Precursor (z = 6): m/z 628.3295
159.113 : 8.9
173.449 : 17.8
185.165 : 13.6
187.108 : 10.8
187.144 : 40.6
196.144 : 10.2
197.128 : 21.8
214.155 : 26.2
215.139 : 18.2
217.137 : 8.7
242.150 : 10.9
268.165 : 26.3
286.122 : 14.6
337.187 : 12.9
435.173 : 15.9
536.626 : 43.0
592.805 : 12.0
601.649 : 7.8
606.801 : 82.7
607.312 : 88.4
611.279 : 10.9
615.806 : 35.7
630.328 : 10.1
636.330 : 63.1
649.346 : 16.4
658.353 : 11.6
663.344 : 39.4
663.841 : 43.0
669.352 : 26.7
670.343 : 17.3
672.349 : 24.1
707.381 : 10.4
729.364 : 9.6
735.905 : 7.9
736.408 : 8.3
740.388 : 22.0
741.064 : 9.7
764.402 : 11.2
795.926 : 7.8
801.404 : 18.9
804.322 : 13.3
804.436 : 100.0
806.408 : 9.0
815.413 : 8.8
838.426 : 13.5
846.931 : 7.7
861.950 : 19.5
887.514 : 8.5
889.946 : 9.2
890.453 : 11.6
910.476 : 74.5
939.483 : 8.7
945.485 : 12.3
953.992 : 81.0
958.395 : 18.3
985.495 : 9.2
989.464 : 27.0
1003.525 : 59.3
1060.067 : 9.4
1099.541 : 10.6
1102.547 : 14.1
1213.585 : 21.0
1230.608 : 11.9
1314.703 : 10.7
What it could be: {"QLGMTRPAFGGNLMATIVSPDHRPQMATVRPGVMK": "90%"}
PTMs: none | Molecular formula: C162H270N50O45S4 | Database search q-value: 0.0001 | Protein's organism: Fusobacterium nucleatum | Observed mass: 3763.933 Da | Order not fixed by the main ion series: Q1-L2, G3-N12, A15-T16, P24-A27, T28-K35
Fragment annotation:
ion	m/z
y8	887.514
y12	1314.703
y13++	735.905
y14++	804.436
y14+++	536.626
y15++	861.950
y16++	910.476
y17++	953.992
y17+++	636.330
y18++	1003.525
y18+++	669.352
y19++	1060.067
y21+++	764.402
b2	242.150
b12	1230.608
b12++	615.806
b13++	672.349
y12-NH3++	649.346
y14-NH3++	795.926
y17-NH3++	945.485
b8-NH3	838.426
b9-NH3	985.495
b11-NH3	1099.541
b12-NH3	1213.585
b12-H2O++	606.801
b13-H2O++	663.344
b13-NH3++	663.841
a2	214.155
int(VS-CO)	159.113
int(VS)	187.108
int(TI-CO)	187.144
int(TI-H2O)	197.128
int(TI)	215.139
y13++ isotope	736.408

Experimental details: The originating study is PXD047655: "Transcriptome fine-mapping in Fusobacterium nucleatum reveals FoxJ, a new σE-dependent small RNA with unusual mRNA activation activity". The sample is from Fusobacterium nucleatum subsp. nucleatum ATCC 23726. Recorded for this sample: strain: ATCC 23726; material: cells; genome: NZ_CP028109.1. Digestion enzyme: trypsin. Acquired on Orbitrap Fusion with HCD.